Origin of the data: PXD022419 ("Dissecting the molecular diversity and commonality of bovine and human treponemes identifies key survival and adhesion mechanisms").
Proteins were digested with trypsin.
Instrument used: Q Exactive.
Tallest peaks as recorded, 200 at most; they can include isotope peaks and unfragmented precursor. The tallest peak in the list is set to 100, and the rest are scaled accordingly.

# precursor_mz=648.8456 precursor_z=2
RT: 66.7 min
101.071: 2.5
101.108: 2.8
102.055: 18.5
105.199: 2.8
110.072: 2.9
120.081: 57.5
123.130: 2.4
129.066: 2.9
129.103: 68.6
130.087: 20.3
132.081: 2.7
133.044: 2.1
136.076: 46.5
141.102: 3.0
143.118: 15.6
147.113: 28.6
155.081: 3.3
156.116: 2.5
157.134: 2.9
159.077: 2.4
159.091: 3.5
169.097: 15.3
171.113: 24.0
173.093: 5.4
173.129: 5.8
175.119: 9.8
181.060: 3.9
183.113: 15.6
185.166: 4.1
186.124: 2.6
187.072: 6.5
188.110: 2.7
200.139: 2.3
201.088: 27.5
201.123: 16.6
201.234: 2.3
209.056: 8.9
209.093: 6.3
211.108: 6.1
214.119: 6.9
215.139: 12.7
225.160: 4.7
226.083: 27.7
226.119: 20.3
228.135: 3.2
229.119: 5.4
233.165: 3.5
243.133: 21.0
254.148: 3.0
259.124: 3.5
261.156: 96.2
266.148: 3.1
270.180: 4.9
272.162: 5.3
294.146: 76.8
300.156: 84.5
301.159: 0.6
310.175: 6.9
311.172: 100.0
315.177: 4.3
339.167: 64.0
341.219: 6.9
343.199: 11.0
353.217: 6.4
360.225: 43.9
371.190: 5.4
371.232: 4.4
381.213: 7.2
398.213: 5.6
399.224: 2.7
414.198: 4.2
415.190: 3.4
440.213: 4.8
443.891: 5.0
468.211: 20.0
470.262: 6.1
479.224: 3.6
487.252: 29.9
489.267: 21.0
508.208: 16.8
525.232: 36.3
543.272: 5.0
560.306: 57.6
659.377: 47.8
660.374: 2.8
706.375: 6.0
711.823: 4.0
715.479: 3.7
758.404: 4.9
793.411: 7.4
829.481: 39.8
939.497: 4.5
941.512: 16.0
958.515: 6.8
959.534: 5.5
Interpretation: (pyro)-QNIEGLVAEVNK (very strong, 99%)
PTMs: cyclisation to pyroglutamate on the N-terminus
Backbone bonds with an ion: 10 of 11
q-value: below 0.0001
Stretches of unproven order: Q1-N2
Peak assignments: 311.172 a3+, 261.156 y2+, 300.156 IEG internal, 129.103 y1-H2O+, 339.167 b3+, 560.306 y5+, 659.377 y6+, 360.225 y3+, 829.481 y8+, 525.232 b5+, 147.113 y1+, 226.083 b2+, 201.088 AE internal, 171.113 GL internal, 489.267 y4+, 243.133 IE internal, 130.087 y1-NH3+, 468.211 b4+, 102.055 imm. E, 508.208 b5-NH3+, 201.123 EV-CO internal, 143.118 GL-CO internal, 215.139 IE-CO internal, 343.199 y3-NH3+, 209.056 b2-NH3+, 341.219 GLVA internal, 214.119 VN internal, 958.515 y9+, 187.072 EG internal, 211.108 EV-H2O internal, 173.093 AE-CO internal, 229.119 EV internal, 270.180 GLV internal, 440.213 a4+, 414.198 NIEG internal, 228.135 NI internal, 101.108 imm. K, 399.224 EGLV internal, 186.124 VN-CO internal, 101.071 imm. Q, 159.077 EG-CO internal, 200.139 NI-CO internal, 301.159 IEG internal M+1